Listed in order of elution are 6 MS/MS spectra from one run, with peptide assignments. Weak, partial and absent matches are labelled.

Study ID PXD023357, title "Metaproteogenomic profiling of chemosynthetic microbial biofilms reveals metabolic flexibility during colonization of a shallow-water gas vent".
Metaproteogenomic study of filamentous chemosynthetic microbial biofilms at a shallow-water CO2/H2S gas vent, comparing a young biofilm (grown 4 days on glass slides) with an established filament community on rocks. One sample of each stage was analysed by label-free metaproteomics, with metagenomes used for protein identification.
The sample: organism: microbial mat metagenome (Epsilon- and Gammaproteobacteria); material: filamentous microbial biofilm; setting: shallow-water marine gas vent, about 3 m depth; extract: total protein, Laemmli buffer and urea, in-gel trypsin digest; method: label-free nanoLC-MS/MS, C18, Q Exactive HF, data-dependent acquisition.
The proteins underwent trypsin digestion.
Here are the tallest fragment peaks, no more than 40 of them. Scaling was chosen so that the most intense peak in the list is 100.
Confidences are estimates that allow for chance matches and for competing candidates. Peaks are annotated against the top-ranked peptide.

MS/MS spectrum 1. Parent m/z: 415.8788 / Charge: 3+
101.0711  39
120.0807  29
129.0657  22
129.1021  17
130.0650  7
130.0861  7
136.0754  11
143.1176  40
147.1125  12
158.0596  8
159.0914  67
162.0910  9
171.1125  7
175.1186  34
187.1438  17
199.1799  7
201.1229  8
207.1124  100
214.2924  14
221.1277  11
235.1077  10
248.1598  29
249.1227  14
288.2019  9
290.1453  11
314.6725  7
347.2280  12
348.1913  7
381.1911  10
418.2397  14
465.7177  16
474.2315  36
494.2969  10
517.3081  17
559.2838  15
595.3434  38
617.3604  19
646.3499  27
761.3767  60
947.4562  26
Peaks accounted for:
175.1186 y1
290.1453 y2
418.2397 y3
761.3767 y6
381.1911 y6++
947.4562 y7
474.2315 y7++
559.2838 y9++
129.0657 b2
465.7177 y7-NH3++
101.0711 a2
143.1176 GL-CO internal
171.1125 GL internal
159.0914 imm. W
Proposed peptide: GAGLWEE(+14.02)AKDR
Certainty: 45%
Other candidates: GAGLWE(+14.02)EAKDR (45%)
Positional isomers that this scan does not fully resolve.

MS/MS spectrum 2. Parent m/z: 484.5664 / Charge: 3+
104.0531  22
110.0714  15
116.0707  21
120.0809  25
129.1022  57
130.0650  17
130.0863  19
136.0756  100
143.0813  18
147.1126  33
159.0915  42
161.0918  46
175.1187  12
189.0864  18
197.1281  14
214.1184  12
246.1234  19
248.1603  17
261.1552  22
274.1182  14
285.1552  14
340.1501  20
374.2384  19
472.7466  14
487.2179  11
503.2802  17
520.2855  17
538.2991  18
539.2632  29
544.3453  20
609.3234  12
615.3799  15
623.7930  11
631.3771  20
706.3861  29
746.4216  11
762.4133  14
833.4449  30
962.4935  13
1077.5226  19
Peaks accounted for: none
Proposed peptide: none found

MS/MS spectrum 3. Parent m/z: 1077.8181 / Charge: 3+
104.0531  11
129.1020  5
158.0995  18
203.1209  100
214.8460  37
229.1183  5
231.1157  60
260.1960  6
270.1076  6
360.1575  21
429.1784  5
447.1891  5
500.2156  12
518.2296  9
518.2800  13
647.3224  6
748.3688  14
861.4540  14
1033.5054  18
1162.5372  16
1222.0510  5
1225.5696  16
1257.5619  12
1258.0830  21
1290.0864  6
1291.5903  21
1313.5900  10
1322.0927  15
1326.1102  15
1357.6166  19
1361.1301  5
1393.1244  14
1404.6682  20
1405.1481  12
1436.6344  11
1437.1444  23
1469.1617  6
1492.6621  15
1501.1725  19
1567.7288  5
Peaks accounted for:
260.1960 y2
518.2800 y4
748.3688 y6
861.4540 y7
1033.5054 y9
1162.5372 y10
1291.5903 y11
1404.6682 y12
1567.7288 y13
1222.0510 y20++
1257.5619 y21++
1322.0927 y22++
1357.6166 y23++
1393.1244 y24++
1436.6344 y25++
1501.1725 y26++
231.1157 b2
360.1575 b3
447.1891 b4
518.2296 b5
129.1020 y1-H2O
1225.5696 y21-CH4SO++
1290.0864 y22-CH4SO++
1313.5900 y22-NH3++
1361.1301 y24-CH4SO++
1469.1617 y26-CH4SO++
1492.6621 y26-NH3++
429.1784 b4-H2O
500.2156 b5-H2O
203.1209 a2
229.1183 VE internal
104.0531 imm. M
1437.1444 y25++ isotope
Proposed peptide: MVESAAEANEELM(+15.99)DKYLEEGDLSE(+14.02)EEIK
Certainty: 65%

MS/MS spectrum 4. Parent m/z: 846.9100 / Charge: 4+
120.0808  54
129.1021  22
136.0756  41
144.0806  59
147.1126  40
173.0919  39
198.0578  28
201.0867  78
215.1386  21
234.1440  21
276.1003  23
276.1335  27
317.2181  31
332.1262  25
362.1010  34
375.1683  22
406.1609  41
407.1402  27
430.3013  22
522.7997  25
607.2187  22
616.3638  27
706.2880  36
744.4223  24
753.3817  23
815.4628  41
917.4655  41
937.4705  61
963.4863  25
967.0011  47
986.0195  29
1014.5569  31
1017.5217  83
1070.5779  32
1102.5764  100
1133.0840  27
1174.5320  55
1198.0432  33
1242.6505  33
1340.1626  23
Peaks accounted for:
147.1126 y1
317.2181 y3
430.3013 y4
616.3638 y6
744.4223 y7
815.4628 y8
1340.1626 y25++
201.0867 b2
332.1262 b3
607.2187 b5
706.2880 b6
129.1021 y1-H2O
173.0919 a2
375.1683 M(+15.99)QV internal
407.1402 MM(+15.99)Q internal
Proposed peptide: AEMM(+15.99)QVMD(+14.02)DIGLTVMLGHHEVAMAQGEIGIK
Certainty: 15%
Other candidates: AEMM(+15.99)QVMDD(+14.02)IGLTVMLGHHEVAMAQGEIGIK (15%); AEMM(+15.99)QVMDDIGLTVMLGHHE(+14.02)VAMAQGEIGIK (5%)
Positional isomers that this scan does not fully resolve.

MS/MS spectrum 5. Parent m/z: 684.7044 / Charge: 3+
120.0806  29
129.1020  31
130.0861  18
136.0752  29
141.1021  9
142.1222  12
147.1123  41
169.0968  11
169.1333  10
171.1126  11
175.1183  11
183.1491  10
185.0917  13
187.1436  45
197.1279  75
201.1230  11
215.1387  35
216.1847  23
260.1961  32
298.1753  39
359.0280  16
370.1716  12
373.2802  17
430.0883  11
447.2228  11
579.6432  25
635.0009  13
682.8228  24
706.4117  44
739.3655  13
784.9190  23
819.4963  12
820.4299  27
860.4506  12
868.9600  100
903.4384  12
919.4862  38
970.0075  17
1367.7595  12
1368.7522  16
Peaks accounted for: none
Proposed peptide: no reliable match

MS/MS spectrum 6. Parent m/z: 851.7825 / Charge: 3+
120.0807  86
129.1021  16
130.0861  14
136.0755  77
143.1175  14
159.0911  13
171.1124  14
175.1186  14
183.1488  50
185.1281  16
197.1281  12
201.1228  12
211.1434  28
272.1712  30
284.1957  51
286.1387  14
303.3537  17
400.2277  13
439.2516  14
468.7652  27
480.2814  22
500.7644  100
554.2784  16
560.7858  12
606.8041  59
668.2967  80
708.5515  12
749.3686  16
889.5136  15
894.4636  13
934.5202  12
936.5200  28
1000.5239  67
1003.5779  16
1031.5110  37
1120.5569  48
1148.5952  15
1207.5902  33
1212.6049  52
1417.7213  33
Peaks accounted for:
175.1186 y1
272.1712 y2
400.2277 y3
1000.5239 y8
500.7644 y8++
1212.6049 y10
606.8041 y10++
749.3686 y13++
171.1124 b2
284.1957 b3
936.5200 y8-CH4SO
468.7652 y8-CH4SO++
1148.5952 y10-CH4SO
480.2814 b5-NH3
143.1175 a2
286.1387 GID internal
120.0807 imm. F
Proposed peptide: IGLVNFLEGIGIDPDPN(+0.98)M(+15.99)IKQPR
Certainty: 80%